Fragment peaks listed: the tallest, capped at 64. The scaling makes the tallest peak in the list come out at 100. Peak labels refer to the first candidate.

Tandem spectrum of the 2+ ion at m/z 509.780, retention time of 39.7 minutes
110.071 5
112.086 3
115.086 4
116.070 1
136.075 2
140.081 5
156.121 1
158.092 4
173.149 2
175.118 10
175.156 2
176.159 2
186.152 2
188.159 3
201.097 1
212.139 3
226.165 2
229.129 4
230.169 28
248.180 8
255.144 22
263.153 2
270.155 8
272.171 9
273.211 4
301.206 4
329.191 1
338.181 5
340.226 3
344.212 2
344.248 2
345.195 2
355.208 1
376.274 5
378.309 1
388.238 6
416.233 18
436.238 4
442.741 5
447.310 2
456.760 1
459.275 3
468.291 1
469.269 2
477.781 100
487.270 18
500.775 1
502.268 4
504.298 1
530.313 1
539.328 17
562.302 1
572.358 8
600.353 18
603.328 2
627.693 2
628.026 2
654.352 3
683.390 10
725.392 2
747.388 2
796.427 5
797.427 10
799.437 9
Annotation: R-NH3 immonium = 112.086, y1-NH3 = 158.092, y1 = 175.118, tag ion = 230.169, y2-NH3 = 255.144, y2 = 272.171, a1 = 273.211, b1 = 301.206, y3-CH4SO = 355.208, a2 = 388.238, b2 = 416.233, a3 = 459.275, y4-CH4SO = 468.291, parent-CH4SO++ = 477.781, b3 = 487.270, parent-H2O++ = 500.775, y5-CH4SO = 539.328, a4 = 572.358, b4 = 600.353, y5 = 603.328, y6-CH4SO = 654.352, b5-CH4SO = 683.390, b5 = 747.388
Best candidate: [TMT6plex]-ADALM[Oxidation]PR
P(correct): 99%
Alternatives: none found
PTMs: a TMT 6/10/11-plex tag on the N-terminus and oxidation on M5 | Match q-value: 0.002 | From protein: Septin-1 (Septin1, P42209) | Neutral mass: 1017.545 Da | Residues the ladder does not order: none

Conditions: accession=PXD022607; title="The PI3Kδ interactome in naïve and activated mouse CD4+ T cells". The sample was sourced from Mus musculus. Sample conditions: material: CD4+ T cell blasts; extract: streptavidin affinity purification; mixed: p110δ-AviTag vs control pull-down, unstimulated vs TCR-stimulated. The protease here was trypsin. Acquisition: HCD on Q Exactive Plus.